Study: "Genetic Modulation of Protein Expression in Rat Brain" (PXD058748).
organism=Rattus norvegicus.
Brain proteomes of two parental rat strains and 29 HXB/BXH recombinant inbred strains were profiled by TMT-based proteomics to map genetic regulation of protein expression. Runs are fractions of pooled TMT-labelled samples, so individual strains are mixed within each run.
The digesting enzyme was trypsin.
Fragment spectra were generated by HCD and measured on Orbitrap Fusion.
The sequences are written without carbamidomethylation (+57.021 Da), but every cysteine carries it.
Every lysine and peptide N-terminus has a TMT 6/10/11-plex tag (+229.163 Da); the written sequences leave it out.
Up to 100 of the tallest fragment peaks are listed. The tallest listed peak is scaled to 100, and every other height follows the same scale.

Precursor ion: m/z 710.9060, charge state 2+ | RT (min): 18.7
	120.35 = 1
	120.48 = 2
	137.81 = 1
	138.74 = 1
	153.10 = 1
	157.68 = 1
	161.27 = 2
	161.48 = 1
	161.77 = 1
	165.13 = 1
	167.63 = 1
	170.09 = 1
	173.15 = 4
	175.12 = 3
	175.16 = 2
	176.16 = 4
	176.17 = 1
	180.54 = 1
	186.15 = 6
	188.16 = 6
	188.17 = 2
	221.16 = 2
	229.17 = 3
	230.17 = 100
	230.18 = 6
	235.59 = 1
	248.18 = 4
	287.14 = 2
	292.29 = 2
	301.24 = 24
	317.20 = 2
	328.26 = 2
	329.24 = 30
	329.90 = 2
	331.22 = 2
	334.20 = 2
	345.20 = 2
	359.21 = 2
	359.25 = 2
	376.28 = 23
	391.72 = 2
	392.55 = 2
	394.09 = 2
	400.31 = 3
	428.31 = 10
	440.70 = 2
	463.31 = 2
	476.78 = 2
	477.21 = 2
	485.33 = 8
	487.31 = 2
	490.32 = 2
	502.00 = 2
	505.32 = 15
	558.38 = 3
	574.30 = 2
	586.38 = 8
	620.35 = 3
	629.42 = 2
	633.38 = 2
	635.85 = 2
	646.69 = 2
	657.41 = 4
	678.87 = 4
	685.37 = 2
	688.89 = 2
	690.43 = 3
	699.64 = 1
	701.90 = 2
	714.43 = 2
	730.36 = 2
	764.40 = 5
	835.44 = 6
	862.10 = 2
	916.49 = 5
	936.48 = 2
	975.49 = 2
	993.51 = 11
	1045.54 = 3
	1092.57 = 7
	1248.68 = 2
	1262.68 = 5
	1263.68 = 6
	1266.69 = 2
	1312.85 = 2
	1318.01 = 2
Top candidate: VVGTAGSDEK 0.99
Chemical formula: C55[13C]8H107N13[15N]2O21; Calculated mass: 1419.7975 Da; Error: -0.0 ppm; Backbone bonds with an ion: 9 of 9; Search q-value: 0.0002; Residues the ladder does not order: none
Peak identities:
ion	m/z
y(1)	376.28
y(2)	505.32
y(3)	620.35
y(5)	764.40
y(6)	835.44
y(7)	936.48
y(8)	993.51
y(9)	1092.57
b(1)	329.24
b(2)	428.31
b(3)	485.33
b(4)	586.38
b(5)	657.41
b(6)	714.43
b(8)	916.49
b(9)	1045.54
y(1)-NH3	359.25
y(2)-H2O	487.31
y(8)-H2O	975.49
a(1)	301.24
a(2)	400.31
a(4)	558.38
a(5)	629.42
p-H2O(2+)	701.90
GTAG internal	287.14
tag ion	230.17